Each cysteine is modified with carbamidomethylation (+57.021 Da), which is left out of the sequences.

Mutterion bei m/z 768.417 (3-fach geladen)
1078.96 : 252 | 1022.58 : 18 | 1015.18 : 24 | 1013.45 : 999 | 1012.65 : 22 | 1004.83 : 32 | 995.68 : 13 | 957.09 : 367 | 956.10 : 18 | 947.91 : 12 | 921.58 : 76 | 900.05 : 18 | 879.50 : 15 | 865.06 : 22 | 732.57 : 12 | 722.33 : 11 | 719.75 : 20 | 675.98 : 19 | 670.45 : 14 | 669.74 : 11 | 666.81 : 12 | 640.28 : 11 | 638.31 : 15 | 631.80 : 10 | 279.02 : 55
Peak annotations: {"279.02": "y_2", "1013.45": "b_20++", "719.75": "b_21+++", "1078.96": "b_21++ or y_21-H2O++"}
Proposed sequence: KVKGPVIGIDLGTTTSCLAIME (60%)
Observed mass: 2302.229 Da

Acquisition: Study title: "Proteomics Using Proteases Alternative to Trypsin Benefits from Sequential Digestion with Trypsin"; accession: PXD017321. Source species: Schizosaccharomyces pombe OY26. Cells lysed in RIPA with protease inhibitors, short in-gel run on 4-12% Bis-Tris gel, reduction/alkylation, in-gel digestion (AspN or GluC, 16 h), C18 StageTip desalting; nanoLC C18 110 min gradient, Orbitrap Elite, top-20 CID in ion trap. Sample details: strain: oy26; material: whole cell lysate; extract: in-gel digest with GluC. The digesting enzyme was Glu-C. Mass spectrometer LTQ Orbitrap Elite, fragmentation CID. Fragment m/z values are accurate only to about 0.5.